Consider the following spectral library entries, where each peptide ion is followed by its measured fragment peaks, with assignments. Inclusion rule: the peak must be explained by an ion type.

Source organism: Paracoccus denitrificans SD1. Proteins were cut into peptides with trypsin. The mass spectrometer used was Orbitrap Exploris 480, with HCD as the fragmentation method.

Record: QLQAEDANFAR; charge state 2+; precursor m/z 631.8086
1021.468  698 <y9>
1004.444  282 <y9-NH3>
1003.464  121 <y9-H2O>
893.410  999 <y8>
822.374  567 <y7>
693.331  576 <y6>
622.805  800 <precursor-H2O 2+>
578.304  422 <y5>
507.267  141 <y4>
502.232  267 <y9-H2O 2+>
424.218  120 <b4-NH3>
393.225  158 <y3>
370.206  119 <b3>
353.181  731 <b3-NH3>
352.197  169 <b3-H2O>
246.156  151 <y2>
242.150  355 <b2>
225.123  253 <b2-NH3>
224.139  427 <b2-H2O>
214.155  666 <a2>
200.104  60 <int(QA)>
175.119  393 <y1>
102.056  64 <imm E>
101.071  579 <a1>
P(correct): 0.99

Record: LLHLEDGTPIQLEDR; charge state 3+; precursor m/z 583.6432
879.456  436 <b8>
870.468  393 <y7>
861.446  361 <b8-H2O>
778.411  159 <b7>
773.413  272 <y6>
750.414  147 <a7>
721.385  95 <b6>
660.330  999 <y5>
643.305  259 <y5-NH3>
642.324  156 <y5-H2O>
606.365  125 <b5>
532.273  550 <y4>
479.754  103 <b9-H2O 2+>
477.318  77 <b4>
435.737  310 <y7 2+>
419.189  257 <y3>
364.234  249 <b3>
339.202  117 <int(PIQ)>
321.665  106 <y5-H2O 2+>
290.146  184 <y2>
251.150  103 <int(LH)>
211.144  180 <int(PI)>
183.149  446 <int(PI-CO)>
175.119  412 <y1>
P(correct): 0.99

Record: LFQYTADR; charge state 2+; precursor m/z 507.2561
900.421  150 <y7>
753.351  636 <y6>
736.327  196 <y6-NH3>
735.343  95 <y6-H2O>
625.294  555 <y5>
442.204  26 <y7-NH3 2+>
389.219  51 <b3>
368.174  270 <y6-H2O 2+>
361.182  99 <y3>
344.156  27 <y3-NH3>
290.146  57 <y2>
276.134  108 <int(FQ)>
273.120  32 <y2-NH3>
261.160  191 <b2>
233.165  729 <a2>
231.619  30 <y4 2+>
175.119  349 <y1>
158.093  27 <y1-NH3>
136.076  69 <imm Y>
120.081  737 <imm F>
101.071  352 <imm Q>
86.097  999 <imm L/I>
84.045  150 <imm Q-NH3>
74.061  83 <imm T>
P(correct): 0.99